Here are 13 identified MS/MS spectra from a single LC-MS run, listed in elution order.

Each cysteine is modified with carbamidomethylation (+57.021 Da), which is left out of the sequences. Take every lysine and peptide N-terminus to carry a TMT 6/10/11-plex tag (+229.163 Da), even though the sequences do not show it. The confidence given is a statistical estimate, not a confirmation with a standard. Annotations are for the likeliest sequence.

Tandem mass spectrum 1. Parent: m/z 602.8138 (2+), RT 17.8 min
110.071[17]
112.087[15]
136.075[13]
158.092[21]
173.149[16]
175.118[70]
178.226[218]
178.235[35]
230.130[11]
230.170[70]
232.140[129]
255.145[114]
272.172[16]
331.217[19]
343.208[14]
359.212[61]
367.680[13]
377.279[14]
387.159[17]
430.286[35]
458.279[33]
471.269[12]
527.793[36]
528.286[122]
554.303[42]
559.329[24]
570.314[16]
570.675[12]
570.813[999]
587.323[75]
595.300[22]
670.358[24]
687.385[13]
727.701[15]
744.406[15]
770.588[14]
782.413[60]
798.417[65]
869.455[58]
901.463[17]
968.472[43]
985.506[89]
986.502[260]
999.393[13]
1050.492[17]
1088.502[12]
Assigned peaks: 175.12 -> y1, 272.17 -> y2, 343.21 -> y3, 471.27 -> y4, 359.21 -> b1, 458.28 -> b2, 587.32 -> b3, 158.09 -> y1-NH3, 255.15 -> y2-NH3, 554.30 -> y5-CH4SO, 782.41 -> y7-CH4SO, 670.36 -> b4-CH4SO, 798.42 -> b5-CH4SO, 869.46 -> b6-CH4SO, 331.22 -> a1, 430.29 -> a2, 559.33 -> a3, 570.81 -> precursor-CH4SO^2, 112.09 -> imm. R-NH3, 230.17 -> whole tag
Best candidate: EVEM(+15.99)QAPR, probability 99%
Modified residues: oxidation on M4 | Precursor mass error: +0.8 ppm | Explained intensity: 60%

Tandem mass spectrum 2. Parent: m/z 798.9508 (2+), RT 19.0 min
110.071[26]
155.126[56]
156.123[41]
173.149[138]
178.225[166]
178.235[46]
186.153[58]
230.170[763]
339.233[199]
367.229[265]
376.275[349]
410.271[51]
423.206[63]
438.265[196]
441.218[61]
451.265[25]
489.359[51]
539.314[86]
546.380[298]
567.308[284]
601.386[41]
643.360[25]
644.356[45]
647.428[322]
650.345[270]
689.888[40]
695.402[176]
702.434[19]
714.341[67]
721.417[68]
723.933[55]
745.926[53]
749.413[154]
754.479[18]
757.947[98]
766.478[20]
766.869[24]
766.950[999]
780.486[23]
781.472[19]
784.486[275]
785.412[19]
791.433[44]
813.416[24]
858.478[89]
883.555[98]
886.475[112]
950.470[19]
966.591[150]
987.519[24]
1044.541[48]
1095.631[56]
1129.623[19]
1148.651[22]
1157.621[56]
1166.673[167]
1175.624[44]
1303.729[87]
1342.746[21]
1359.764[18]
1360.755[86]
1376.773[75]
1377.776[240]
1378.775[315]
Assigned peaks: 376.28 -> y1, 489.36 -> y2, 546.38 -> y3, 647.43 -> y4, 784.49 -> y5, 883.56 -> y6, 367.23 -> b1, 438.27 -> b2, 567.31 -> b3, 714.34 -> b4, 813.42 -> b5, 950.47 -> b6, 766.48 -> y5-H2O, 966.59 -> y7-CH4SO, 1095.63 -> y8-CH4SO, 1166.67 -> y9-CH4SO, 650.35 -> b4-CH4SO, 749.41 -> b5-CH4SO, 886.48 -> b6-CH4SO, 987.52 -> b7-CH4SO, 1044.54 -> b8-CH4SO, 1157.62 -> b9-CH4SO, 339.23 -> a1, 410.27 -> a2, 539.31 -> a3, 785.41 -> a5, 766.95 -> precursor-CH4SO^2, 110.07 -> imm. H, 230.17 -> whole tag
Best candidate: HAEM(+15.99)VHTGLK, probability 99%
Modified residues: oxidation on M4 | Precursor mass error: +0.7 ppm | Explained intensity: 69%

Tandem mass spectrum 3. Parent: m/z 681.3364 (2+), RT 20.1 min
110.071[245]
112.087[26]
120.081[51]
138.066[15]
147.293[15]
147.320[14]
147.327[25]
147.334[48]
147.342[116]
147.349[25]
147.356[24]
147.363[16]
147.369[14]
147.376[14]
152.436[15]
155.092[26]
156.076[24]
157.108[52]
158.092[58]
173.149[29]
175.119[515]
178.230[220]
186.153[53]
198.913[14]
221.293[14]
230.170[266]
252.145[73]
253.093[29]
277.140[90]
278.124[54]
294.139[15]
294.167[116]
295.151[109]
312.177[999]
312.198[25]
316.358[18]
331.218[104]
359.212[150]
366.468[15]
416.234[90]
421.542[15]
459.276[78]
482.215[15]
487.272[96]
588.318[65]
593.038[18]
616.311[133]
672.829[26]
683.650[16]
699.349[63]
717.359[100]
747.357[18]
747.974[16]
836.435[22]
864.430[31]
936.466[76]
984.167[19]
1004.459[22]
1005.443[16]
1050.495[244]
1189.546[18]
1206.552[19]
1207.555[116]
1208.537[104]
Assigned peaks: 175.12 -> y1, 312.18 -> y2, 359.21 -> b1, 416.23 -> b2, 487.27 -> b3, 616.31 -> b4, 717.36 -> b5, 864.43 -> b6, 1050.50 -> b8, 157.11 -> y1-H2O, 158.09 -> y1-NH3, 294.17 -> y2-H2O, 295.15 -> y2-NH3, 699.35 -> b5-H2O, 331.22 -> a1, 459.28 -> a3, 588.32 -> a4, 836.44 -> a6, 253.09 -> internal-DH, 110.07 -> imm. H, 112.09 -> imm. R-NH3, 120.08 -> imm. F, 230.17 -> whole tag
Best candidate: EGAETFADHR, probability 99%
Modified residues: only the fixed ones | Precursor mass error: +0.6 ppm | Explained intensity: 70%

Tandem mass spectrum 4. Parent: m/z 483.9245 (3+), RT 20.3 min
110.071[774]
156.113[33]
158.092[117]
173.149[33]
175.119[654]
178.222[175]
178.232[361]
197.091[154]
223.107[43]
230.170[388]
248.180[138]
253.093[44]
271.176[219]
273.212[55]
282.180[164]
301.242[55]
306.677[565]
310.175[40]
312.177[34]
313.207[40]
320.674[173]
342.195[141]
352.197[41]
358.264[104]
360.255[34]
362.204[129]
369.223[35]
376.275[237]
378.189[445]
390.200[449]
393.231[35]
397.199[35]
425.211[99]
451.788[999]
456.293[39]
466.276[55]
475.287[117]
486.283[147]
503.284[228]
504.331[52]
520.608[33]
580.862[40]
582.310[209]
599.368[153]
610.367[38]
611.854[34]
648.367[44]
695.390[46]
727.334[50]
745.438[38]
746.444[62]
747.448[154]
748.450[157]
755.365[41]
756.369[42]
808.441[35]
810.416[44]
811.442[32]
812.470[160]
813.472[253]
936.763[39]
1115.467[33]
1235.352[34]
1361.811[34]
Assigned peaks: 175.12 -> y1, 312.18 -> y2, 582.31 -> y5, 695.39 -> y6, 810.42 -> y7, 390.20 -> b1, 503.28 -> b2, 320.67 -> b3^2, 755.37 -> b4, 378.19 -> b4^2, 158.09 -> y1-NH3, 397.20 -> y7-NH3^2, 362.20 -> a1, 475.29 -> a2, 110.07 -> imm. H, 230.17 -> whole tag
Best candidate: CLHDIAQAHR, probability 99%
Modified residues: only the fixed ones | Precursor mass error: +0.5 ppm | Explained intensity: 41%

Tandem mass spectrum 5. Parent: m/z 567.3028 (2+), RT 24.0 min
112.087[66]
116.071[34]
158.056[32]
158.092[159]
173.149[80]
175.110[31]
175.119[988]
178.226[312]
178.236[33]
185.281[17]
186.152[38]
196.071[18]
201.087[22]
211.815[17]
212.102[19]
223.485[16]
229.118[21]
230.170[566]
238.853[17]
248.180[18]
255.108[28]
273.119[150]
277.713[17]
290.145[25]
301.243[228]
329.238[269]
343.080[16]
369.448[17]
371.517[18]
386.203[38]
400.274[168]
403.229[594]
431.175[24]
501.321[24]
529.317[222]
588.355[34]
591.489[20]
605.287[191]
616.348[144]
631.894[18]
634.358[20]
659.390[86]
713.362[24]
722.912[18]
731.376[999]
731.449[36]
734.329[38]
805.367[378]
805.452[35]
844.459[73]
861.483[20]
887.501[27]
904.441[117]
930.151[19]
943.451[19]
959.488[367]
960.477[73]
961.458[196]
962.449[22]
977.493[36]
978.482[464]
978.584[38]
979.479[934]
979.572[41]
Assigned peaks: 175.12 -> y1, 290.15 -> y2, 403.23 -> y3, 605.29 -> y5, 734.33 -> y6, 805.37 -> y7, 329.24 -> b1, 400.27 -> b2, 529.32 -> b3, 616.35 -> b4, 731.38 -> b5, 844.46 -> b6, 959.49 -> b7, 158.09 -> y1-NH3, 273.12 -> y2-NH3, 386.20 -> y3-NH3, 713.36 -> b5-H2O, 301.24 -> a1, 501.32 -> a3, 588.36 -> a4, 201.09 -> internal-AE, 229.12 -> internal-DL, 431.18 -> internal-SDLD, 112.09 -> imm. R-NH3, 230.17 -> whole tag
Best candidate: VAESDLDR, probability 99%
Modified residues: only the fixed ones | Precursor mass error: -1.5 ppm | Explained intensity: 66%

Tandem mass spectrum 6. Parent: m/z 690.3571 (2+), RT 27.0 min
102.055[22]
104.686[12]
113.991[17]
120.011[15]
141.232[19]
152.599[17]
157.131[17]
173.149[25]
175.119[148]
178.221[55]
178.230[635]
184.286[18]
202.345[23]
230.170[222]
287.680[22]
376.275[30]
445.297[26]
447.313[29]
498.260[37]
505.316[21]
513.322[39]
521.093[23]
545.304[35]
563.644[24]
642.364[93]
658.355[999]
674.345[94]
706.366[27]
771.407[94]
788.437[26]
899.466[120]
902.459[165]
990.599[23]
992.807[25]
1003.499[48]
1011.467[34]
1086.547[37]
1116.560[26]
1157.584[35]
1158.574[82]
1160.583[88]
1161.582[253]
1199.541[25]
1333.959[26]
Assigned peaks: 175.12 -> y1, 545.30 -> y4, 674.35 -> y5, 902.46 -> y7, 1003.50 -> y8, 706.37 -> b4, 513.32 -> b3-CH4SO, 642.36 -> b4-CH4SO, 771.41 -> b5-CH4SO, 899.47 -> b6-CH4SO, 658.36 -> precursor-CH4SO^2, 102.06 -> imm. E, 230.17 -> whole tag
Best candidate: M(+15.99)TVEEQLER, probability 90%
Modified residues: oxidation on M1 | Precursor mass error: +2.3 ppm | Explained intensity: 55%

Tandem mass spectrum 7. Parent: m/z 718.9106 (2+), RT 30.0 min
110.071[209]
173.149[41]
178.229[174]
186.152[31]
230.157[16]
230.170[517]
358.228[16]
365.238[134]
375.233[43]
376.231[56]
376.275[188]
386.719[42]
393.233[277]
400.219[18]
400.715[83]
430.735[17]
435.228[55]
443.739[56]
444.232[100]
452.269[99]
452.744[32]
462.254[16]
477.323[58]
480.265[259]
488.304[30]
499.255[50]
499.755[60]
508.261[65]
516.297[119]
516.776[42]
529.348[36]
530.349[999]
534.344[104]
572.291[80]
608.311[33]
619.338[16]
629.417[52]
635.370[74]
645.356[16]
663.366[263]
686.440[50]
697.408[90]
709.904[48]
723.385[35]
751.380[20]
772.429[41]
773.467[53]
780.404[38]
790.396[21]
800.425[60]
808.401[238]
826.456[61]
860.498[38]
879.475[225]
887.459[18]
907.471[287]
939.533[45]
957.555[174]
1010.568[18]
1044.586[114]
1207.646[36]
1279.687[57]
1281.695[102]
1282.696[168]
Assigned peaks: 376.28 -> y1, 530.35 -> y3, 629.42 -> y4, 686.44 -> y5, 773.47 -> y6, 860.50 -> y7, 957.56 -> y8, 1044.59 -> y9, 393.23 -> b1, 480.27 -> b2, 751.38 -> b5, 808.40 -> b6, 907.47 -> b7, 462.25 -> b2-H2O, 790.40 -> b6-H2O, 365.24 -> a1, 452.27 -> a2, 723.39 -> a5, 780.40 -> a6, 879.48 -> a7, 709.90 -> precursor-H2O^2, 230.17 -> whole tag
Best candidate: YSPSSGVPGK, probability 99%
Modified residues: only the fixed ones | Precursor mass error: -0.7 ppm | Explained intensity: 59%

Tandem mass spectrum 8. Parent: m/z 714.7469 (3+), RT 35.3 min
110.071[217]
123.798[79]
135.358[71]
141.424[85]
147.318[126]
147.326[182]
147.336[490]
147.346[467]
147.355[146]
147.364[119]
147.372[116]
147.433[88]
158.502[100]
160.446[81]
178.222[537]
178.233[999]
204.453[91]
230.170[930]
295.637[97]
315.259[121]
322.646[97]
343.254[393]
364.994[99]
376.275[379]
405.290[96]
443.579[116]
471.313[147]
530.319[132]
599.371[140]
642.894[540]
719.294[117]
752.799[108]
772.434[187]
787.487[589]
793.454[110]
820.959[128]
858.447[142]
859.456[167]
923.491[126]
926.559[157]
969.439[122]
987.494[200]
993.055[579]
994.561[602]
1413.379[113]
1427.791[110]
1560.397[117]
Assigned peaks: 376.28 -> y1, 787.49 -> y6, 642.89 -> y10^2, 772.43 -> y13^2, 343.25 -> b1, 471.31 -> b2, 599.37 -> b3, 858.45 -> b6, 987.49 -> b7, 926.56 -> y7-NH3, 315.26 -> a1, 230.17 -> whole tag
Best candidate: LQQSGDELVRPGASVK, probability 90%
Modified residues: only the fixed ones | Precursor mass error: -1.0 ppm | Explained intensity: 36%

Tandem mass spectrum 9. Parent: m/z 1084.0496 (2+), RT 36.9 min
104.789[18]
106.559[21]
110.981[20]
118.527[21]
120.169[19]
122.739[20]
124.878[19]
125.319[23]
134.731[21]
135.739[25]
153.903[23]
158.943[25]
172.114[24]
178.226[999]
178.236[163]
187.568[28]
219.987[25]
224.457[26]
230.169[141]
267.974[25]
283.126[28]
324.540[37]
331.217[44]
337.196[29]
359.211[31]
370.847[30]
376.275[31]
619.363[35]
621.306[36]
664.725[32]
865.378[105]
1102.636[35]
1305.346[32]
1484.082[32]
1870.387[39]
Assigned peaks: 376.28 -> y1, 619.36 -> y3, 1102.64 -> y7, 359.21 -> b1, 621.31 -> b3, 865.38 -> b5, 331.22 -> a1, 230.17 -> whole tag
Best candidate: EFDEDAEDRLVNEK, probability 90%
Modified residues: only the fixed ones | Precursor mass error: +0.0 ppm | Explained intensity: 20%

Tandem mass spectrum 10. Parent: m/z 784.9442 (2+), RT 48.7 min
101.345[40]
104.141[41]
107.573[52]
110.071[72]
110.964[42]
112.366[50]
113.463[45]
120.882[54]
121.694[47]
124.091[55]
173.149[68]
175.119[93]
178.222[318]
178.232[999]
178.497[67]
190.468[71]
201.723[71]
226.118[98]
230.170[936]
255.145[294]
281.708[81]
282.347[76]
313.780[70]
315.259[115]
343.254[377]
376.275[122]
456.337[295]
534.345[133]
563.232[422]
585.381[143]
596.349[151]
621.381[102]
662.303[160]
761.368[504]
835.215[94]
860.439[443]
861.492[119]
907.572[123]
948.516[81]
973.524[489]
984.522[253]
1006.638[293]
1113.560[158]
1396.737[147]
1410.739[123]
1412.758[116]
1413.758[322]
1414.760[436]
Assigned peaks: 376.28 -> y1, 534.35 -> y3, 621.38 -> y4, 984.52 -> y7, 1113.56 -> y8, 343.25 -> b1, 456.34 -> b2, 585.38 -> b3, 861.49 -> b5, 948.52 -> b6, 315.26 -> a1, 230.17 -> whole tag
Best candidate: LLEFESSSAK, probability 90%
Modified residues: only the fixed ones | Precursor mass error: -7.9 ppm | Explained intensity: 30%

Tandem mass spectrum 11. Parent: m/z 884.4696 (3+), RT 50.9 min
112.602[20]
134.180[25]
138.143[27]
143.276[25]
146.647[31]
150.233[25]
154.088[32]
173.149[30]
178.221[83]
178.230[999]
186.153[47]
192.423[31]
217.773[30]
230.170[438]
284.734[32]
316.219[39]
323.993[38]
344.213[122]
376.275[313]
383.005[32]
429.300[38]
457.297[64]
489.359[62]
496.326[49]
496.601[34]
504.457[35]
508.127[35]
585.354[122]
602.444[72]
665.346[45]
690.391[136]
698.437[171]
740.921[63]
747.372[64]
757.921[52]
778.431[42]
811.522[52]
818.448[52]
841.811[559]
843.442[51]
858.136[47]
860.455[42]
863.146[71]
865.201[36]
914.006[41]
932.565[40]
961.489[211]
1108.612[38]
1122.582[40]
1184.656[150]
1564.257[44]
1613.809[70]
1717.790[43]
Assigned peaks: 376.28 -> y1, 489.36 -> y2, 602.44 -> y3, 932.57 -> y6, 344.21 -> b1, 457.30 -> b2, 585.35 -> b3, 698.44 -> b4, 811.52 -> b5, 316.22 -> a1, 429.30 -> a2, 863.15 -> precursor-CH4SO^3, 230.17 -> whole tag
Best candidate: NLQLLM(+15.99)DRVDEM(+15.99)SQDIIK, probability 90%
Modified residues: oxidation on M6 and oxidation on M12 | Precursor mass error: -7.8 ppm | Explained intensity: 32%

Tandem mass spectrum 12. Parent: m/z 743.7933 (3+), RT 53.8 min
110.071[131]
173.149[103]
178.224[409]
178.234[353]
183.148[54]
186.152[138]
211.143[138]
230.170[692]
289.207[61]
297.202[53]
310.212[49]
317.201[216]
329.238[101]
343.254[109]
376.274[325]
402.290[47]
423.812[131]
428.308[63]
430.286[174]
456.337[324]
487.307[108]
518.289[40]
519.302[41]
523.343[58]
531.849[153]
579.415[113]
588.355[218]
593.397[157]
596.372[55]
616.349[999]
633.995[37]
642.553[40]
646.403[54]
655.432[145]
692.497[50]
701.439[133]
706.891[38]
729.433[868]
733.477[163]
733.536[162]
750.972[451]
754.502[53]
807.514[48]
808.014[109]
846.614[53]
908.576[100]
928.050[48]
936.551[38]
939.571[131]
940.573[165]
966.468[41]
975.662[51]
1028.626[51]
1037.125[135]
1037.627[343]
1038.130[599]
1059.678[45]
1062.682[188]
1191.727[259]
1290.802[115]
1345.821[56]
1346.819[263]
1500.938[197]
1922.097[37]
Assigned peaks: 376.27 -> y1, 733.54 -> y2, 846.61 -> y3, 423.81 -> y3^2, 975.66 -> y4, 1062.68 -> y5, 531.85 -> y5^2, 1191.73 -> y6, 596.37 -> y6^2, 1290.80 -> y7, 1500.94 -> y9, 750.97 -> y9^2, 807.51 -> y10^2, 317.20 -> b1, 430.29 -> b2, 487.31 -> b3, 616.35 -> b4, 729.43 -> b5, 939.57 -> b7, 289.21 -> a1, 402.29 -> a2, 588.36 -> a4, 701.44 -> a5, 183.15 -> internal-IP-CO, 211.14 -> internal-IP, 310.21 -> internal-PIV, 230.17 -> whole tag
Best candidate: SLGEIPIVESEIKK, probability 99%
Modified residues: only the fixed ones | Precursor mass error: -0.9 ppm | Explained intensity: 56%

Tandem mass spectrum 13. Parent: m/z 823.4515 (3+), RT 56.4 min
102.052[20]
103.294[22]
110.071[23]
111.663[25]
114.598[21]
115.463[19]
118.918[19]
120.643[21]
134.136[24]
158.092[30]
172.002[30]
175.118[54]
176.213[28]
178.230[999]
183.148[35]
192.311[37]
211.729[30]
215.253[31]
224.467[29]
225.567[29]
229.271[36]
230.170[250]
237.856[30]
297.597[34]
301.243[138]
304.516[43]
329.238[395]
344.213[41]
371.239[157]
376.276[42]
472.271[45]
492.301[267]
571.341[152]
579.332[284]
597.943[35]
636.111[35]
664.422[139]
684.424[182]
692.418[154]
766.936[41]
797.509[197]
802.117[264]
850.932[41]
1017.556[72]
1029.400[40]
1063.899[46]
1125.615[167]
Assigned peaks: 175.12 -> y1, 344.21 -> b1, 472.27 -> b2, 571.34 -> b3, 684.42 -> b4, 797.51 -> b5, 1017.56 -> b16^2, 158.09 -> y1-NH3, 371.24 -> y3-CH4SO, 802.12 -> precursor-CH4SO^3, 230.17 -> whole tag
Best candidate: NQVIIPLVLSPDRDEDLM(+15.99)R, probability 90%
Modified residues: oxidation on M18 | Precursor mass error: +0.8 ppm | Explained intensity: 30%

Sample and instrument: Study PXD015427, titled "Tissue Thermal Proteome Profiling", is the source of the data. The sample was obtained from Rattus norvegicus. Digestion of the proteins employed trypsin. Which instrument and fragmentation? Q Exactive and HCD.